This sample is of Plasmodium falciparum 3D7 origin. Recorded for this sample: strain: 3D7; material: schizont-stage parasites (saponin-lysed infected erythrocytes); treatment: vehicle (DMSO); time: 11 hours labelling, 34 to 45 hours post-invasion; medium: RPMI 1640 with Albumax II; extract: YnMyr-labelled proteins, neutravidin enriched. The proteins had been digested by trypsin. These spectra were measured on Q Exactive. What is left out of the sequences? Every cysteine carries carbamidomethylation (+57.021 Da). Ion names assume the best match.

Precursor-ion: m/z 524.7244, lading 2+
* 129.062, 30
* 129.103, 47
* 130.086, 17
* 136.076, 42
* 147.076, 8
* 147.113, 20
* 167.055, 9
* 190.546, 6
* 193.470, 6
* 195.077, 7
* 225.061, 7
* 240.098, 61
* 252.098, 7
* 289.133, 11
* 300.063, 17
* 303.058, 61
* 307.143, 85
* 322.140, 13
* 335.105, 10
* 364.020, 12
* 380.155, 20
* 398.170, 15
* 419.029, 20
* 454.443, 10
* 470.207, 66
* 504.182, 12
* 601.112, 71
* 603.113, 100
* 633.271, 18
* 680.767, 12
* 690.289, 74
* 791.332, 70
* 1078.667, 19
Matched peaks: y1 +K (147.113) | y2 +C (307.143) | y3 +Y (470.207) | y4 +Y (633.271) | y5 +G (690.289) | y6 +T (791.332) | y1-H2O (129.103) | y1-NH3 (130.086) | y2-H2O (289.133) | b2-H2O (240.098) | b4-H2O (398.170) | int(TGY) (322.140) | imm. Y (136.076)
Possible identities:
1. EQTGYYCK [99%]
Modified residues: only the fixed ones; Calculated mass: 1047.4331 Da; Precursor error: +1.0 ppm; Explained intensity: 55%; Backbone bonds with an ion: 6 of 7; From protein: Mitochondrial-processing peptidase subunit beta, putative (PF3D7_0933600, Q8I2I2); Protein positions: 121-128; Organism: Plasmodium falciparum; Order not fixed by the main ion series: E1-Q2